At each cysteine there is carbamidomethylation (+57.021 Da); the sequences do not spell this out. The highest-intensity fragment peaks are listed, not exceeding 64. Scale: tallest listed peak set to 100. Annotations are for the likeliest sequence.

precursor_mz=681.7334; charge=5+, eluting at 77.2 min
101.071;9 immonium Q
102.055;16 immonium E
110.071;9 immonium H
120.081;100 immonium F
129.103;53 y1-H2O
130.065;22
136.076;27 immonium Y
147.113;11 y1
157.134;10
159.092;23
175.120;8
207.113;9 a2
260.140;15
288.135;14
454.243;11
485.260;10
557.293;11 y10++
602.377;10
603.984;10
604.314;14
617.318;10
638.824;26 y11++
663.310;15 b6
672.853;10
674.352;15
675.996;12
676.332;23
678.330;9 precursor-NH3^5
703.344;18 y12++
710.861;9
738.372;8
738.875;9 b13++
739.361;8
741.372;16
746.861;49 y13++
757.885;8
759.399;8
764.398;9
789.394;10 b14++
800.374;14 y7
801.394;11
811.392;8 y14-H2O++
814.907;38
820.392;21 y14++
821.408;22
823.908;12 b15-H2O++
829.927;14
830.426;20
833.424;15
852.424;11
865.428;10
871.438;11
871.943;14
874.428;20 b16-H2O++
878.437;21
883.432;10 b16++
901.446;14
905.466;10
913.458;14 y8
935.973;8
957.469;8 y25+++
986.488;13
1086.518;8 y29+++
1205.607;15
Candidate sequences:
1) FSKN[+0.9840]GQPIYHFVGTSTFSEYTVLHEGCVAK (confidence 65%)
Precursor neutral mass: 3403.631 Da

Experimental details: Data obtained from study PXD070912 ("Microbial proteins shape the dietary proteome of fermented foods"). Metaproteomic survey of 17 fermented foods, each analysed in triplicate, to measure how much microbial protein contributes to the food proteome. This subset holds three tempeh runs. Conditions of this sample: material: tempeh; extract: SDS lysate, S-Trap tryptic peptides. The digestion used trypsin. Note that the data were acquired on Orbitrap Exploris 480 with HCD fragmentation.